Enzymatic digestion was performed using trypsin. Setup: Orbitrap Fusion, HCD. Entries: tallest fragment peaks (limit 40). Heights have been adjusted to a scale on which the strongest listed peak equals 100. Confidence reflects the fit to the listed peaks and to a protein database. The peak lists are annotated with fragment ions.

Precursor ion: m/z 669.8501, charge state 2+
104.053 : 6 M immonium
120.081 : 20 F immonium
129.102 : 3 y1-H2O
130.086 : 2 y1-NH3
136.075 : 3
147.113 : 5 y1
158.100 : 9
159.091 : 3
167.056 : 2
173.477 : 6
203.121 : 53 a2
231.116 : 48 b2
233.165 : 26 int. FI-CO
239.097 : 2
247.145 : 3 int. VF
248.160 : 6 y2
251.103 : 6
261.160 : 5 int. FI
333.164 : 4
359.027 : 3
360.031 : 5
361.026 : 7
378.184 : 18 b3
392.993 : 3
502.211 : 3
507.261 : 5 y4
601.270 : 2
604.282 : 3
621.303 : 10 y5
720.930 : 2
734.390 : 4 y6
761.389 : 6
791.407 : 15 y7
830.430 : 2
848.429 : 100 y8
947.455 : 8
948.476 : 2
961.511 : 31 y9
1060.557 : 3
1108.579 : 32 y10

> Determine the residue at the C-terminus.
K (lysine).

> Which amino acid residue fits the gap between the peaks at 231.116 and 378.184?
Observed 147.068, residue mass 147.068, matched to phenylalanine (F).

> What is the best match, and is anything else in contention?
- MVFIGGINC[Carbamidomethyl]VTK [very strong]

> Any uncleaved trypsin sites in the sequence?
No, none.